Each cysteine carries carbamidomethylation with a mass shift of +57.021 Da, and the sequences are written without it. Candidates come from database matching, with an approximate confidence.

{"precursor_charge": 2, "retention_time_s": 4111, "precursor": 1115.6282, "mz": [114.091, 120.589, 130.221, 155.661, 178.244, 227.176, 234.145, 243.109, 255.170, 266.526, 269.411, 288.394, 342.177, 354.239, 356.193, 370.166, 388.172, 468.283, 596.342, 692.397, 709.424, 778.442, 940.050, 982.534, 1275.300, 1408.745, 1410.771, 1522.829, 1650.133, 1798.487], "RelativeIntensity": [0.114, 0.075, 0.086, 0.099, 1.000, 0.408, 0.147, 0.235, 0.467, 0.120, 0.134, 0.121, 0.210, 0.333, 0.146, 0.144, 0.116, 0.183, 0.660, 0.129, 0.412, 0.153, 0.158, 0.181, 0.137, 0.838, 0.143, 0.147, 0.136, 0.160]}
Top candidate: [Acetyl]-VIVNQIIPTEVGFFNGIISK (tentative, 40%)
Interpreted peaks: {"a1": 114.091, "a2": 227.176, "y2": 234.145, "int(NQ)": 243.109, "b2": 255.170, "int(VNQ)": 342.177, "b3": 354.239, "int(NQI)": 356.193, "b4": 468.283, "b5": 596.342, "b6-17": 692.397, "b6": 709.424, "y7": 778.442, "y9": 982.534, "y13": 1408.745}

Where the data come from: Sample source (organism): Prevotella intermedia ATCC 25611 = DSM 20706. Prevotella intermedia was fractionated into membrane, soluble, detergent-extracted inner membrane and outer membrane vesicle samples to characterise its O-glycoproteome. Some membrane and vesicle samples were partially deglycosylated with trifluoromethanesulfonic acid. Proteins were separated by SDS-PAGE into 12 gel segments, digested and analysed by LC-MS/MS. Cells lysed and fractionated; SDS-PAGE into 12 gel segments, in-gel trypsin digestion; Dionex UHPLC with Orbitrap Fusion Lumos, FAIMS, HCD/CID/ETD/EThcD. The proteins were cleaved with trypsin. These spectra were measured on Orbitrap Fusion Lumos.